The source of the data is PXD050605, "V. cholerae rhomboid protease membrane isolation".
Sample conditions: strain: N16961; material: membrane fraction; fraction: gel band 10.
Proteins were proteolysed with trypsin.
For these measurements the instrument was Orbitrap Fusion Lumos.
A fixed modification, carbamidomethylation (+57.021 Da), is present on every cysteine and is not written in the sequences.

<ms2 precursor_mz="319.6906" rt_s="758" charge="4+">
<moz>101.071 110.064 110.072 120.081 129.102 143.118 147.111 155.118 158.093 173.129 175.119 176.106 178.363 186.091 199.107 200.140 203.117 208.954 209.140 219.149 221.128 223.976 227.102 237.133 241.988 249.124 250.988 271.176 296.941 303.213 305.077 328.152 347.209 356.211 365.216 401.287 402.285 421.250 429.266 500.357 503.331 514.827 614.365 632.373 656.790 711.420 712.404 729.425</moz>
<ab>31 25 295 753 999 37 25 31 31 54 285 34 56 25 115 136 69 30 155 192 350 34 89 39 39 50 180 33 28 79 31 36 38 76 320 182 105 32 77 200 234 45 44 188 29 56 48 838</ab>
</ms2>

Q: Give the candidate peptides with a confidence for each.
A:
1. TFVAKPETVKR, very high

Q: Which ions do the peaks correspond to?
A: 729.425: y6, 120.081: immonium F, 221.128: a2, 365.216: y6^2, 175.119: y1, 503.331: y4, 632.373: y5, 200.140: int AK, 199.107: int PE-CO, 402.285: y3, 227.102: int PE, 303.213: y2, 429.266: y7^2, 356.211: y6-H2O^2, 711.420: y6-H2O, 249.124: b2, 712.404: y6-NH3, 614.365: y5-H2O, 328.152: int PET, 158.093: y1-NH3